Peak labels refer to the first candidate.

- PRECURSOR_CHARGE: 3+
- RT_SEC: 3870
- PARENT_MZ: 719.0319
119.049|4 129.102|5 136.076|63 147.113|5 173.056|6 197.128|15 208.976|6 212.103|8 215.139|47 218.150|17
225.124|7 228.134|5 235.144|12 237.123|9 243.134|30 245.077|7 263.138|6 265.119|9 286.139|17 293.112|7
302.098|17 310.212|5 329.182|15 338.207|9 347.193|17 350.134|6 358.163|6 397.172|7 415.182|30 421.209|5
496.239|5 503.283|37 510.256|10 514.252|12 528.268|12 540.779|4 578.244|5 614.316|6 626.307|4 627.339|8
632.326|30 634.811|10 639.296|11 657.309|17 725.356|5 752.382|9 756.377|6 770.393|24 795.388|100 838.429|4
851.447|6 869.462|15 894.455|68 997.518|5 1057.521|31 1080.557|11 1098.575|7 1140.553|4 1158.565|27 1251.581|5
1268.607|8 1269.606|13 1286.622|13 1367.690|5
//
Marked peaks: 795.388 y7 | 894.455 y8 | 136.076 Imm-Y | 215.139 a2 | 503.283 y5 | 1057.521 y9 | 243.134 b2 | 632.326 y6 | 415.182 int IGDE | 1158.565 y10 | 770.393 b7 | 302.098 int GDE | 286.139 int IGD | 347.193 y3 | 657.309 b6 | 218.150 y2 | 869.462 b8 | 329.182 y3-H2O | 1286.622 y11 | 1269.606 y11-NH3 | 528.268 b5 | 235.144 int YV-CO | 639.296 b6-H2O | 1080.557 b10-H2O | 510.256 b5-H2O | 634.811 y11-H2O++ | 752.382 b7-H2O | 265.119 int TY | 237.123 int TY-CO | 338.207 b3-H2O | 1268.607 y11-H2O | 293.112 int YE | 245.077 int DE | 225.124 b2-H2O | 1098.575 b10 | 350.134 int YEG | 358.163 int DEL | 614.316 y6-H2O | 173.056 int GD | 263.138 int YV | 851.447 b8-H2O | 129.102 y1-H2O | 228.134 int VQ | 997.518 b9 | 147.113 y1 | 1367.690 y12-H2O | 1140.553 y10-H2O
Best hit: EIIGDELVQTYVYEGVEAK 0.99
Elemental formula: C97H151N21O34; Protein's organism: Homo sapiens; Order not fixed by the main ion series: E1-I2, I3-D5, G15-V16

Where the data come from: Organism: Homo sapiens. Proteins were cut into peptides with trypsin. How were the ions fragmented? By HCD.